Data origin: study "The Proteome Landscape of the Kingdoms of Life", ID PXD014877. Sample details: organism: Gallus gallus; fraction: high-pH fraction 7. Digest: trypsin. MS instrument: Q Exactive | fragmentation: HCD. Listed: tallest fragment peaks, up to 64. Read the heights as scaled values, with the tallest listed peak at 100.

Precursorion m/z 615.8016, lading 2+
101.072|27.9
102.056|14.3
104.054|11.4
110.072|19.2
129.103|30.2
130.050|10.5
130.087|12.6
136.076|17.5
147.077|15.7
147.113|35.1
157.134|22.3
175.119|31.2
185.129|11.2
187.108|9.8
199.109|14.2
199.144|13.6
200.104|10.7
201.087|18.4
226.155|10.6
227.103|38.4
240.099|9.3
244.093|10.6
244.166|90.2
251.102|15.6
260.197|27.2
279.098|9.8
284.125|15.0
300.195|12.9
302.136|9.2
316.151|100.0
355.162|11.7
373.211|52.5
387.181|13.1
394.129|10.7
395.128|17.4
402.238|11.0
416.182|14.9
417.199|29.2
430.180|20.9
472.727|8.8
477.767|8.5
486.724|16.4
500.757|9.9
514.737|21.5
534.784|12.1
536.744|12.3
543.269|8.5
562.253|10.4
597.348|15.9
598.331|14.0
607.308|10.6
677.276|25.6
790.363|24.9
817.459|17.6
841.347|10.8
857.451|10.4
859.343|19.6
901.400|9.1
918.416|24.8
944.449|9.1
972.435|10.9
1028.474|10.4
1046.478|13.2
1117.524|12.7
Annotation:
mz,ion
101.072,immonium Q
102.056,immonium E
157.134,a2
175.119,y1
185.129,b2
416.182,y3-NH3
514.737,y8-H2O++
562.253,y4
677.276,y5
790.363,y6
901.400,y7-NH3
918.416,y7
1028.474,y8-H2O
1046.478,y8
1117.524,y9
Proposed sequence: IAQQLDEEER
Reliability: 0.99
PTMs: none; Formula: C50H83N15O21; Monoisotopic mass: 1229.5888 Da; Precursor error: -0.1 ppm; Residues whose order the peaks leave open: none